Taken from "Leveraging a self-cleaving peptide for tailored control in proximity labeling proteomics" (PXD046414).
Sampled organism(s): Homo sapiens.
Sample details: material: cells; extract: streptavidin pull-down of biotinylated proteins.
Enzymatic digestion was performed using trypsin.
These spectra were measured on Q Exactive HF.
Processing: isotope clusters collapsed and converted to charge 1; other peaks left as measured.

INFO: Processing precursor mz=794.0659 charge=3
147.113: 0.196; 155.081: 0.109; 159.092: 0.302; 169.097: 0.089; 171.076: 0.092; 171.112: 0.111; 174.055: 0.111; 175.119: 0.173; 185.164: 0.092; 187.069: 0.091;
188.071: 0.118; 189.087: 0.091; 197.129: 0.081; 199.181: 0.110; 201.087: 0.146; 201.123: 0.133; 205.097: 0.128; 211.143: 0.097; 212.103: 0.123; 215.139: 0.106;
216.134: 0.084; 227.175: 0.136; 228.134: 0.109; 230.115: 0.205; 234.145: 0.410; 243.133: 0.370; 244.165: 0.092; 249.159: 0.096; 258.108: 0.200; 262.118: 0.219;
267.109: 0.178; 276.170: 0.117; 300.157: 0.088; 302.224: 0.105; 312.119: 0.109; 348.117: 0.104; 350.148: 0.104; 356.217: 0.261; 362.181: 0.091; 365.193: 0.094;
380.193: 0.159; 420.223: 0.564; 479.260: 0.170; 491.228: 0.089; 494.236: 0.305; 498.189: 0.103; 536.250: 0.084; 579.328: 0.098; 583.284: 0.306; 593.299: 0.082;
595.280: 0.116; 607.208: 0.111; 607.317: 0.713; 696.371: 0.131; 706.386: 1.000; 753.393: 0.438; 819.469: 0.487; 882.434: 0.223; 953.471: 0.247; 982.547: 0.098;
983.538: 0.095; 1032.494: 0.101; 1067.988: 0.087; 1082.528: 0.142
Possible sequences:
#1 VQHELVIYSTQEAEGLYWSK, 99%
Modified residues: none | Molecular formula: C109H162N26O34 | Monoisotopic mass: 2379.1747 Da | Mass error: +0.5 ppm | Backbone bonds with an ion: 16 of 19 | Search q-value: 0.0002 | Protein match: MORC family CW-type zinc finger protein 4 (MORC4, Q8TE76) | Observed mass: 2379.176 Da | Stretches of unproven order: V1-Q2, S9-Q11
Fragment annotation: 147.113 = y1, 159.092 = W immonium, 171.076 = int(ST-18), 171.112 = int(GL), 187.069 = int(EG), 189.087 = int(ST), 201.087 = int(EA), 212.103 = int(TQ-18), 215.139 = int(EL-28), 216.134 = y2-18, 228.134 = b2, 230.115 = int(TQ), 234.145 = y2, 243.133 = int(EL), 258.108 = int(QE), 267.109 = int(HE), 300.157 = int(EGL), 350.148 = int(YW), 362.181 = int(HEL-18), 365.193 = b3, 380.193 = int(HEL), 420.223 = y3, 479.260 = int(HELV), 494.236 = b4, 579.328 = a5, 583.284 = y4, 607.317 = b5, 696.371 = y5, 706.386 = b6, 753.393 = y6, 819.469 = b7, 882.434 = y7, 953.471 = y8, 982.547 = b8, 1082.528 = y9